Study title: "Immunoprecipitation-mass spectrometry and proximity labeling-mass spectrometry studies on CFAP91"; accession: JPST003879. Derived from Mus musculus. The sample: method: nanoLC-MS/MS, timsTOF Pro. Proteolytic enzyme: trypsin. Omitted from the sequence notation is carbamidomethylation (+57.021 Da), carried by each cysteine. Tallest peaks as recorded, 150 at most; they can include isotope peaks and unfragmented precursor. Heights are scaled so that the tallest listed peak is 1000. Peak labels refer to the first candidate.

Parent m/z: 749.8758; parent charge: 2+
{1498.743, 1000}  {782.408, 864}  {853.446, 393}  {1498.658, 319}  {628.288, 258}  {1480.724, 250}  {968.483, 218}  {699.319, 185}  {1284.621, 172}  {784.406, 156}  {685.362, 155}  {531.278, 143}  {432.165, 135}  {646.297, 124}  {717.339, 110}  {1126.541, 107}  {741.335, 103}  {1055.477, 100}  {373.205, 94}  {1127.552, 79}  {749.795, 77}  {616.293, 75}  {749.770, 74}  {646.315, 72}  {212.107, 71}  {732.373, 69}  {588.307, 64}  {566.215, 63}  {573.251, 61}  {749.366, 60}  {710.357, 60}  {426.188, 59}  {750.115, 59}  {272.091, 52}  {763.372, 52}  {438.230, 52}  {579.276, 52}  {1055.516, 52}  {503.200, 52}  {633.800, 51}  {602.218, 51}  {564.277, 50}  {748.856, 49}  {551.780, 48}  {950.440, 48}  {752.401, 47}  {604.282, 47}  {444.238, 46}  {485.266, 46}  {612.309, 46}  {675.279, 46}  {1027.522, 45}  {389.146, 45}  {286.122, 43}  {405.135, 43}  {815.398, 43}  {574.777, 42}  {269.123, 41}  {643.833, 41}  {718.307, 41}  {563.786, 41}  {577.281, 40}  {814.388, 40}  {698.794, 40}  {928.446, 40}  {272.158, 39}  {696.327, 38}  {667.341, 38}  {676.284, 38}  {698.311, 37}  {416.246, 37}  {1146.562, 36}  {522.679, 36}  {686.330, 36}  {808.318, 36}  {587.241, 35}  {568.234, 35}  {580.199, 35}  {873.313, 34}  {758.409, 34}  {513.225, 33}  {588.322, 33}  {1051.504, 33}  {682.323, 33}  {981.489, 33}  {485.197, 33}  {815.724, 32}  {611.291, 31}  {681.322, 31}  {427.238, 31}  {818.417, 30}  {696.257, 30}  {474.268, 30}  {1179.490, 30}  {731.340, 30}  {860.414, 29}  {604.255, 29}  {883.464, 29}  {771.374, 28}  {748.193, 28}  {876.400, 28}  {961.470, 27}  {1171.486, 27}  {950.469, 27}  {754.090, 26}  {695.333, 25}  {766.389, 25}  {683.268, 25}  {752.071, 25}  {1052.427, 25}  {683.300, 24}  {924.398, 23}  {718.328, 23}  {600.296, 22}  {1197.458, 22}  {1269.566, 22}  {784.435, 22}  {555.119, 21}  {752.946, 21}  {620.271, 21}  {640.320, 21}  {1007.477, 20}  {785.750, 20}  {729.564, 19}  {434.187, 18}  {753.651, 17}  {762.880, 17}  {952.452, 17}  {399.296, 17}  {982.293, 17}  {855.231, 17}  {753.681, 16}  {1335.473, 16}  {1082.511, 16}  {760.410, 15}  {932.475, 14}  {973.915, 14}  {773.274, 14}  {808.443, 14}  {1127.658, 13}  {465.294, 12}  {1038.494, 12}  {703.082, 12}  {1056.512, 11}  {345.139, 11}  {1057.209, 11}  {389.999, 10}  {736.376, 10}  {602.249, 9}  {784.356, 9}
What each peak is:
y4 474.268
y6 +GG 588.307
y7 +P 685.362
y8 +P 782.408
y9 +A 853.446
y9²⁺ 427.238
y11 +SD 1055.516
y12 +A 1126.541
y12²⁺ 563.786
y14 +GT 1284.621
b3 +TLG 272.158
b4 +T 373.205
b5 +A 444.238
b6 +S 531.278
b7 +D 646.297
b8 +A 717.339
b9 +P 814.388
b11 +PG 968.483
y7-H2O 667.341
y11-NH3 1038.494
y14-H2O²⁺ 633.800
b7-H2O 628.288
b8-H2O 699.319
b11-H2O 950.469
b12-H2O 1007.477
a5 416.246
parent 1498.743
internal ASDA 345.139
y11 iso1 1056.512
y12 iso1 1127.552
Interpretation: TLGTASDAPPGGPTTR
Probability: 99%
Lower-ranked matches: -
Mods: none; Molecular formula: C62H103N19O24; Monoisotopic mass: 1497.7423 Da; Precursor error: -3.5 ppm; Matched intensity: 47%; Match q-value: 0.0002; Protein's organism: Mus musculus; Residues whose order the peaks leave open: T1-L2, P13-R16